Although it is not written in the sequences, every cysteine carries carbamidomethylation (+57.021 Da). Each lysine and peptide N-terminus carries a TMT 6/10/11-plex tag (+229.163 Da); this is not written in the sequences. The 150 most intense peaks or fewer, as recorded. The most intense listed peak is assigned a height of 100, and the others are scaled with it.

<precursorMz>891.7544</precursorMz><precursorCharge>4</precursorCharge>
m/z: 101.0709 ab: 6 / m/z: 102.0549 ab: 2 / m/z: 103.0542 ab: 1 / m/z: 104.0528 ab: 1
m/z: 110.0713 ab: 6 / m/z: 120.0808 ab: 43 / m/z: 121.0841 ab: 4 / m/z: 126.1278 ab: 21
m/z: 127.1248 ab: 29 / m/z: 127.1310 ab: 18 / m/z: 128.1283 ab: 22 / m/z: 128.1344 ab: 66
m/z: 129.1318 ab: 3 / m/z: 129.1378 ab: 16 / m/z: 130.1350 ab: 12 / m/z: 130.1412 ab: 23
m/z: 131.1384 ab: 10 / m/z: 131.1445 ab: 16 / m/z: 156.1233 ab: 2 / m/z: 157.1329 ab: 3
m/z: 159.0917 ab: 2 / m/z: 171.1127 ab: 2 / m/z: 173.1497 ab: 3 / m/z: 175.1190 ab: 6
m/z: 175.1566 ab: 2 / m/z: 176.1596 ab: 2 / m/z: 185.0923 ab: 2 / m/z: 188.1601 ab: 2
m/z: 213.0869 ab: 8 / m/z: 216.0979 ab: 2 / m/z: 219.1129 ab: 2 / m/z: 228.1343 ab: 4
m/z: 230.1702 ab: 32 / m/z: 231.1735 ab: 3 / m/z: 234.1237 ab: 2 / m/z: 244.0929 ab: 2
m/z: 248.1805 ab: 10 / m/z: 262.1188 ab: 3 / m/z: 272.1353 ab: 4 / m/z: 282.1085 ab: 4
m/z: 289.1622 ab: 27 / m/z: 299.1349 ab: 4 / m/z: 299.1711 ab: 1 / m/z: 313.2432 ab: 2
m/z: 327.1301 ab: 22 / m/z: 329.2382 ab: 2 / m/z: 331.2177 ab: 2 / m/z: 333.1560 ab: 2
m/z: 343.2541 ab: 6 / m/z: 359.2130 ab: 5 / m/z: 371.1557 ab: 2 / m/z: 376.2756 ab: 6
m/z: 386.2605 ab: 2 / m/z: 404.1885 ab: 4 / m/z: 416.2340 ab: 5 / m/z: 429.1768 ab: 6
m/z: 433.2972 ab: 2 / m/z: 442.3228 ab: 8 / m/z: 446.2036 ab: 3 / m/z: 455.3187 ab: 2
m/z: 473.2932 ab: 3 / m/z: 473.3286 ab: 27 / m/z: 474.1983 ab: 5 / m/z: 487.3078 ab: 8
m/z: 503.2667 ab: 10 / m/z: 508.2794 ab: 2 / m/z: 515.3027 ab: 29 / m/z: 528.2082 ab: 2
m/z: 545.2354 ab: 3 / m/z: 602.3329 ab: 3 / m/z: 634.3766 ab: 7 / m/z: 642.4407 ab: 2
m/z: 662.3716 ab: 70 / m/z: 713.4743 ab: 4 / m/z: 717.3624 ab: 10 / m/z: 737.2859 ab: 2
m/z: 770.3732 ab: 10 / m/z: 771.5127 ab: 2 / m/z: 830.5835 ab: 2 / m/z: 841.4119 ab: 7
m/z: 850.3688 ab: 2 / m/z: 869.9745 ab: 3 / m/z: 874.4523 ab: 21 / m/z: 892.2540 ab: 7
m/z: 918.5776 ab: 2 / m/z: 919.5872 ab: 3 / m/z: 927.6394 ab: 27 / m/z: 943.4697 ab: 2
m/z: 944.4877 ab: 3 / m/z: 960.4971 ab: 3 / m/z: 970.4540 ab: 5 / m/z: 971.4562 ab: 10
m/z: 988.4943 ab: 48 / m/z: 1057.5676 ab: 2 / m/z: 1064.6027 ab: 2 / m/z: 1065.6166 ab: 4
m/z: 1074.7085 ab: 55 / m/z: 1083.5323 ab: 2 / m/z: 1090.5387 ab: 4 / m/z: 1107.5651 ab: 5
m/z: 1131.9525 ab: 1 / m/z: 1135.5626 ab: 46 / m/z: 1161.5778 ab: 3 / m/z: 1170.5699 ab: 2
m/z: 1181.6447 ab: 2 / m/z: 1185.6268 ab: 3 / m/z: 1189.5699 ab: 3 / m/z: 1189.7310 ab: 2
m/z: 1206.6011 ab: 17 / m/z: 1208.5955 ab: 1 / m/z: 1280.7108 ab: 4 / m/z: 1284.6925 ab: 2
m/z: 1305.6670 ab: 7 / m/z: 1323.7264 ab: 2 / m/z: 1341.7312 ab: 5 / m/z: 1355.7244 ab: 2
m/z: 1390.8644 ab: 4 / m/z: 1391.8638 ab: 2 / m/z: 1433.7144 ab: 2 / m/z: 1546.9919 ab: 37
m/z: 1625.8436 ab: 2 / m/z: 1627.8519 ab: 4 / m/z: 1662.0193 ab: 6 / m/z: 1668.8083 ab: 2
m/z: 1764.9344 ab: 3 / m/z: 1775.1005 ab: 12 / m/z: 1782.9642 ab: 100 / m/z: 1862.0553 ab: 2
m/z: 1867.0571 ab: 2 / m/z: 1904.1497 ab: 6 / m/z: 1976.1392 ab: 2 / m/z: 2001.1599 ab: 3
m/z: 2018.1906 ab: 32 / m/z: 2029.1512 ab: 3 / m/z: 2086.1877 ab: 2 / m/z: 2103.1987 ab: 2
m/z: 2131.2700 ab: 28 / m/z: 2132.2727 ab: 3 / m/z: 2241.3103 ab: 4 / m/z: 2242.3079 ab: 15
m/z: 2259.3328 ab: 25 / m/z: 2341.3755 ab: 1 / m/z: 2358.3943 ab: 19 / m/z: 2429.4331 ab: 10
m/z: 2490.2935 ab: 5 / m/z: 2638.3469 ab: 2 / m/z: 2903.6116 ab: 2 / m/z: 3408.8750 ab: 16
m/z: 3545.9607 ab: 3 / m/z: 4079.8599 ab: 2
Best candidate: EGVFPDNFAVQINELDKDFPKPK (confident, 99%)
Modified residues: only the fixed ones
Theoretical neutral mass: 3562.9847 Da
Mass error: +1.1 ppm
Explained intensity: 71%
Bond coverage: 21 of 22
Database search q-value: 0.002
From protein: CD2-associated protein (CD2AP, Q9Y5K6)
Residues: 317-339
Neutral mass: 3562.988 Da
Ion assignments:
- imm Q, 101.07
- imm E, 102.05
- imm F, 120.08
- imm F 13C, 121.08
- reporter, 126.13
- reporter, 127.12
- reporter, 127.13
- reporter, 128.13
- reporter, 128.13
- reporter, 129.13
- reporter, 129.14
- reporter, 130.14
- reporter, 130.14
- reporter, 131.14
- reporter, 131.14
- AV internal, 171.11
- PD-28 internal, 185.09
- PD internal, 213.09
- NE-28 internal, 216.10
- FA internal, 219.11
- VQ internal, 228.13
- cleaved tag, 230.17
- cleaved tag 13C, 231.17
- NF-28 internal, 234.12
- NE internal, 244.09
- NF internal, 262.12
- AVQ internal, 299.17
- PDN internal, 327.13
- a1, 331.22
- NFA internal, 333.16
- b1, 359.21
- y1, 376.28
- b2, 416.23
- y2-18, 455.32
- DK internal, 473.29
- y2, 473.33
- FPDN internal, 474.20
- a3, 487.31
- b3, 515.30
- PDNFA internal, 545.24
- a4, 634.38
- b4, 662.37
- y3, 830.58
- b6, 874.45
- y4, 927.64
- a7, 960.50
- b7, 988.49
- y5, 1074.71
- a8, 1107.57
- b8, 1135.56
- b9-17, 1189.57
- y6, 1189.73
- b9, 1206.60
- b10, 1305.67
- b11, 1433.71
- y7, 1546.99
- y8, 1662.02
- y9, 1775.10
- y10, 1904.15
- y11-17, 2001.16
- y11, 2018.19
- y12, 2131.27
- y12 13C, 2132.27
- y13-18, 2241.31
- y13-17, 2242.31
- y13, 2259.33
- y14-17, 2341.38
- y14, 2358.39
- y15, 2429.43
- b18, 2490.29

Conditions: This sample is of Homo sapiens origin. Sample conditions: material: esophageal biopsy; multiplexed: Barrett's esophagus, paired adjacent normal and non-Barrett's control biopsies. Proteolysis was carried out with trypsin. Spectra from Q Exactive HF-X. The peak lists were processed by MaxQuant, which moves fragments of known charge to their 1+ m/z.